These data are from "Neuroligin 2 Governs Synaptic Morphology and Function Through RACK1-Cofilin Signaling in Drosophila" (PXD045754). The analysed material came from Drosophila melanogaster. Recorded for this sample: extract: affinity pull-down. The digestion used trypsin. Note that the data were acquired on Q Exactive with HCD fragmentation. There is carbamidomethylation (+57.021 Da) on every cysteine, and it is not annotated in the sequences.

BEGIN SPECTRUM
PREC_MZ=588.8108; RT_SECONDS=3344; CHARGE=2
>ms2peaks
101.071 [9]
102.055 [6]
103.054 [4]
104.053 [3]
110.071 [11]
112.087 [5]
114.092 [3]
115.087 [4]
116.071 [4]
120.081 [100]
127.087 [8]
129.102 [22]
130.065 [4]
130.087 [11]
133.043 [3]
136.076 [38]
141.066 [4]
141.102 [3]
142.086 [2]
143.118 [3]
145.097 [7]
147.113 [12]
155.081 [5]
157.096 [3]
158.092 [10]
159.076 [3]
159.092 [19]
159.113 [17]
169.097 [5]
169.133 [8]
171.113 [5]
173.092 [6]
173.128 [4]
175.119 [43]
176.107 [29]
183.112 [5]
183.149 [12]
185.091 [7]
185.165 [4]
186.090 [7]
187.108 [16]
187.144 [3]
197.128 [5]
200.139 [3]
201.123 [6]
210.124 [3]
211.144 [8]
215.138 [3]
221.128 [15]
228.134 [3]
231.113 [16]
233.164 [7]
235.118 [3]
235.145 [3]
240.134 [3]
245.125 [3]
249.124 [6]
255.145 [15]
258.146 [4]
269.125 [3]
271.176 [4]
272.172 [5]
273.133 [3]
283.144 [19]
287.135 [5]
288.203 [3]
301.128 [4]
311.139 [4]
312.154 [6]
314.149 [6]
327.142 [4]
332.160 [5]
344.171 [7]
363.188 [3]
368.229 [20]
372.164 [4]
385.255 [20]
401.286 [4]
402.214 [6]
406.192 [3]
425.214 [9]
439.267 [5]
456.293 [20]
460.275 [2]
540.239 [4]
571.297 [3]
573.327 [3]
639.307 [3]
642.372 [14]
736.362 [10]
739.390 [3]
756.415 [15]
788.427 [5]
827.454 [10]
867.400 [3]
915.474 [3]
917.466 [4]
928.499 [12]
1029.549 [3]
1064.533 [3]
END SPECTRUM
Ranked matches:
  FTTANWAPIR - 99%
Modifications: none; Error: -1.4 ppm; Protein match: BcDNA.GH08860 (Tps1, Q9Y119); Position in protein: 370-379; Species: Drosophila melanogaster; Precursor neutral mass: 1175.607 Da; Residues whose order the peaks leave open: none
Fragment matches: 120.081 F immonium, 175.119 y1, 368.229 y3-NH3, 456.293 y4, 385.255 y3, 159.092 W immonium, 231.113 b2-H2O, 221.128 a2, 756.415 y6, 642.372 y5, 928.499 y8, 183.149 int. PI-CO, 827.454 y7, 158.092 y1-NH3, 211.144 int. PI, 145.097 int. TA-CO, 173.092 int. TA, 249.124 b2, 332.160 b3-H2O, 155.081 int. TA-H2O, 169.097 int. AP, 439.267 y4-NH3, 112.087 R-NH3 immonium, 287.135 int. TAN, 301.128 int. NW, 271.176 y2-NH3, 372.164 int. ANW, 739.390 y6-NH3, 273.133 int. NW-CO, 141.102 int. AP-CO, 1029.549 y9, 288.203 y2, 269.125 int. TAN-H2O